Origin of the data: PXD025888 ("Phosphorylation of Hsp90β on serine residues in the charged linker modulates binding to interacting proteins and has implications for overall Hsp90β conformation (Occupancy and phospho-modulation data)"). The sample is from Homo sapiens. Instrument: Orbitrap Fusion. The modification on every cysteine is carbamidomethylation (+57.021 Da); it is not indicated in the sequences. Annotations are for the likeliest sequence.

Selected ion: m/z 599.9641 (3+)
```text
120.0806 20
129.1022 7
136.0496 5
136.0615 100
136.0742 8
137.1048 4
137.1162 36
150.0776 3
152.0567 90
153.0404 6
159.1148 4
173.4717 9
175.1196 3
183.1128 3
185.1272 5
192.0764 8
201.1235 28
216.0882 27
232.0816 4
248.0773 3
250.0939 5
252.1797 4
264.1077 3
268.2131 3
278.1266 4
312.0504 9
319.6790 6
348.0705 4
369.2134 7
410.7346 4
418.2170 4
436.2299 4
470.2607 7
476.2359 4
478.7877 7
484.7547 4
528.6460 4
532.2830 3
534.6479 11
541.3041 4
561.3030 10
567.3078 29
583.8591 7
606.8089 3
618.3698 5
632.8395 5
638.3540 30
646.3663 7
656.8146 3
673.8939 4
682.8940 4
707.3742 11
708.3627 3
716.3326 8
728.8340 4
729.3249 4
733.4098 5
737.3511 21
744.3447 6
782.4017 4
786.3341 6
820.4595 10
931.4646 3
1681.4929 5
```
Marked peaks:
m/z 185.1272: y1
m/z 319.6790: y6²⁺
m/z 369.2134: y3
m/z 410.7346: y8-H3PO4²⁺
m/z 436.2299: b4-H3PO4
m/z 470.2607: y4
m/z 478.7877: y9-H3PO4²⁺
m/z 541.3041: y5
m/z 567.3078: precursor-H3PO4³⁺
m/z 583.8591: y11-H3PO4²⁺
m/z 632.8395: y11²⁺
m/z 638.3540: y6
m/z 646.3663: b6-H3PO4
m/z 707.3742: y7-H3PO4
m/z 716.3326: y12²⁺
m/z 744.3447: b6
m/z 782.4017: y14-H3PO4²⁺
m/z 820.4595: y8-H3PO4
Proposed peptide: K(+8)TES(ph)PIK(+8)LS(ph)PATPSR(+10) (0.95)
Modified residues: a heavy SILAC label on K1, phosphorylation on S4, a heavy SILAC label on K7, phosphorylation on S9 and a heavy SILAC label on R15
Precursor error: +1.1 ppm
Observed mass: 1796.870 Da